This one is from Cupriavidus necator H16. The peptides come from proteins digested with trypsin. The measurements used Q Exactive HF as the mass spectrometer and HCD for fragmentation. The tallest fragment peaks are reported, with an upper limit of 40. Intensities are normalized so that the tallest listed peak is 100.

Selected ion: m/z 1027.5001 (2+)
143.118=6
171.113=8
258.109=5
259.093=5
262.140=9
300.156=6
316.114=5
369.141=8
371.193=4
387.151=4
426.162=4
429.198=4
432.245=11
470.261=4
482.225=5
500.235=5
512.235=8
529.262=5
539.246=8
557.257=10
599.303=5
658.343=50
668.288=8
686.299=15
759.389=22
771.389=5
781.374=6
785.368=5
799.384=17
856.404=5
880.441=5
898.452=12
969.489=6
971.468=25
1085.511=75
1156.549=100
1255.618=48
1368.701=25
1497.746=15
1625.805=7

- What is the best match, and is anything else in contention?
  #1 GLEEGAELVAGGPDTPEGLDK (0.98)

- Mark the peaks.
  y2 at 262.14 | y4 at 432.25 | y6 at 658.34 | y7 at 759.39 | y9 at 971.47 | y11 at 1085.51 | y12 at 1156.55 | y13 at 1255.62 | y14 at 1368.70 | y15 at 1497.75 | y17 at 1625.81 | b2 at 171.11 | b3 at 300.16 | b4 at 429.20 | b6 at 557.26 | b7 at 686.30 | b8 at 799.38 | b9 at 898.45 | b10 at 969.49 | y8-H2O at 856.40 | b6-H2O at 539.25 | b7-H2O at 668.29 | b8-H2O at 781.37 | b9-H2O at 880.44 | a2 at 143.12 | a6 at 529.26 | a8 at 771.39 | int. EGA at 258.11 | int. EE at 259.09 | int. EEG at 316.11 | int. GAEL at 371.19 | int. EEGA at 387.15 | int. PEGLD at 512.24

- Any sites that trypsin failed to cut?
  The peptide contains none.

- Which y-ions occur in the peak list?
  y2, y4, y6, y7, y9, y11, y12, y13, y14, y15 and y17.

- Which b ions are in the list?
  b2, b3, b4, b6, b7, b8, b9 and b10.